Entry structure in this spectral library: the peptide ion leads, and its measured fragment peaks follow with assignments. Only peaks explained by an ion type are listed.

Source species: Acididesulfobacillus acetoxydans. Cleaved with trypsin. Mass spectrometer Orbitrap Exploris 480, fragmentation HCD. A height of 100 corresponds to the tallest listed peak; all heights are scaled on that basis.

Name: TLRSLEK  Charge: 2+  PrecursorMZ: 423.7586
BEGIN PEAKS
(102.056 : 6) (imm. E),
(129.103 : 23) (y1-H2O),
(130.087 : 14) (y1-NH3),
(147.113 : 17) (y1),
(187.145 : 80) (a2),
(215.140 : 13) (b2),
(258.146 : 3) (y2-H2O),
(373.232 : 10) (y6++),
(414.755 : 9) (parent-H2O++),
(458.275 : 10) (b4),
(470.312 : 3) (internal LRSL),
(486.271 : 5) (internal RSLE),
(571.362 : 5) (b5),
(614.368 : 11) (y5-H2O),
(632.375 : 100) (y5),
(672.404 : 6) (a6),
(700.403 : 23) (b6),
(745.460 : 18) (y6)
END PEAKS
Match probability: 85%